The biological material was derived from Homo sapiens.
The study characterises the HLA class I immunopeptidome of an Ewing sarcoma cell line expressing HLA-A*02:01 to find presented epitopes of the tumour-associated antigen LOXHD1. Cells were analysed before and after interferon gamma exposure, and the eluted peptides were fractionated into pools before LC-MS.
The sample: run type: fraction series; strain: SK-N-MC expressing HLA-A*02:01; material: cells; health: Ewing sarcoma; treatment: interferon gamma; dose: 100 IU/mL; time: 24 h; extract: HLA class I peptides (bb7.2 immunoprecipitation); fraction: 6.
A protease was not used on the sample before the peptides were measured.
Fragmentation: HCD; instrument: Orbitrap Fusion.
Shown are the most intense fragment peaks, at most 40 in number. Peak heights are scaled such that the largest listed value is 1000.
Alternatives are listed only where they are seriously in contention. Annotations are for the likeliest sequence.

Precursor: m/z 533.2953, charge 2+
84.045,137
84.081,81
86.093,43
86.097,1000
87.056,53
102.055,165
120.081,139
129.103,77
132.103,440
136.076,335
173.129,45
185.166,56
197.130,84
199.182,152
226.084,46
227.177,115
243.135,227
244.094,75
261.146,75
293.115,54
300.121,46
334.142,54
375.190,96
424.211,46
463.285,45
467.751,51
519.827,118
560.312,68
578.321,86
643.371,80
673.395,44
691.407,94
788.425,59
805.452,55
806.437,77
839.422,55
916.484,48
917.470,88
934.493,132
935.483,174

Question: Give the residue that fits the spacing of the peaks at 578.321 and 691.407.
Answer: The gap amounts to 113.086; the matching residue is leucine or isoleucine (L/I) at residue mass 113.084.

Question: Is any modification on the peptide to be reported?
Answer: No modifications to list.

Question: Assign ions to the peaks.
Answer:
y1 +L 132.103
y2 +E 261.146
y3 +N 375.190
y7 839.422
b2 +IL 227.177
b5 +TSY 578.321
b6 +I 691.407
b7 +N 805.452
b8 +E 934.493
y2-H2O 243.135
y8-NH3 935.483
b5-H2O 560.312
b6-H2O 673.395
b7-NH3 788.425
b8-H2O 916.484
b8-NH3 917.470
a2 199.182
NE-H2O internal 226.084
NE internal 244.094
imm. E-H2O 84.045
imm. L/I 86.097
imm. N 87.056
imm. E 102.055
imm. Y 136.076

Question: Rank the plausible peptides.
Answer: ILTSYINEL (99%)